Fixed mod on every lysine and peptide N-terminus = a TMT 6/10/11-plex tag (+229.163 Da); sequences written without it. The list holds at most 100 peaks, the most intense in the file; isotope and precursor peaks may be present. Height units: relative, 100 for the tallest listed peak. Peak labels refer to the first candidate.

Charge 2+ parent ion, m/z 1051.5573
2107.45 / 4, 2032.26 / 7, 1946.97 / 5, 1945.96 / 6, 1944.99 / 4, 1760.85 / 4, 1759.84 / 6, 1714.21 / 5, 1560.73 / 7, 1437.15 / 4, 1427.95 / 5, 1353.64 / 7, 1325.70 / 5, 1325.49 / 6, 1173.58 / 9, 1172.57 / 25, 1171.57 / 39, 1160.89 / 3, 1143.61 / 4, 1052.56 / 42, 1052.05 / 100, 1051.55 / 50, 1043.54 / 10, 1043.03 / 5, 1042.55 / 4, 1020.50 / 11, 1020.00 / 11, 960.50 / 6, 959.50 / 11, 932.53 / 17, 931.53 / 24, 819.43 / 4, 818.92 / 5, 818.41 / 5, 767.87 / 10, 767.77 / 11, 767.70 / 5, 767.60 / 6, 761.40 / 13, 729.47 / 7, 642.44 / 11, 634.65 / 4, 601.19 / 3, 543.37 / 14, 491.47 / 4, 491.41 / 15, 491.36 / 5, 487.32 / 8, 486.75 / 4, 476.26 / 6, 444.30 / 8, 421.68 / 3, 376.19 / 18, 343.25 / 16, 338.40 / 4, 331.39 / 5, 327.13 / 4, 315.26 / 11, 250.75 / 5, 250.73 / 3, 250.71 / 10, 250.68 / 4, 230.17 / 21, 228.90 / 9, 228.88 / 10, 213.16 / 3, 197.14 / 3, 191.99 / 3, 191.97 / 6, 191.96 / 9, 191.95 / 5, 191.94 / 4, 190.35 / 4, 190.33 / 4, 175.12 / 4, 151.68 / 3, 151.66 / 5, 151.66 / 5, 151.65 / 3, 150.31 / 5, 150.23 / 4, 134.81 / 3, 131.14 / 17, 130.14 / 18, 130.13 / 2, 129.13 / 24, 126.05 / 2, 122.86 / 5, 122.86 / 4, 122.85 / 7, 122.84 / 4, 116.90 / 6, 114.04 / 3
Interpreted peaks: 175.12 -> y(1) +R, 376.19 -> y(3) +SN, 959.50 -> y(9), 1171.57 -> y(11) +PD, 1759.84 -> y(17), 343.25 -> b(1) +I, 444.30 -> b(2) +T, 543.37 -> b(3) +V, 642.44 -> b(4) +V, 729.47 -> b(5) +S, 931.53 -> b(7) +SD, 1143.61 -> b(9) +PD, 315.26 -> a(1), 1042.55 -> p-H2O++, 1043.03 -> p-NH3++, 1051.55 -> p++, 327.13 -> internal PDN, 230.17 -> whole tag, 129.13 -> tag reporter, 130.13 -> tag reporter, 130.14 -> tag reporter, 131.14 -> tag reporter, 932.53 -> b(7) isotope, 960.50 -> y(9) isotope, 1043.54 -> p-NH3++ isotope, 1052.05 -> p++ isotope, 1052.56 -> p++ 2nd isotope, 1172.57 -> y(11) isotope, 1173.58 -> y(11) 2nd isotope, 1760.85 -> y(17) isotope
What it could be:
1. ITVVSSDPDNLAGIDSNR | 99%
Monoisotopic mass: 2101.0854 Da
Precursor error: +7.0 ppm
Cleavages seen: 9 of 17
Precursor neutral mass: 2101.100 Da
Order not fixed by the main ion series: S6-D7, P8-D9, N10-D15, S16-N17

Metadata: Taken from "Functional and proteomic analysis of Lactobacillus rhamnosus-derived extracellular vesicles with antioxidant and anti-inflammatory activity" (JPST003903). Taxonomy: Lacticaseibacillus rhamnosus. Sample conditions: strain: BS-Pro-8 (KCTC 15876BP); material: bacterial vesicles (extracellular vesicles and cell-derived vesicles, pooled); method: TMT 6-plex, nano-LC C18, Orbitrap Exploris 480; tmt channels: extracellular vesicles and cell-derived vesicles. The digesting enzyme was trypsin. Frag. method: HCD.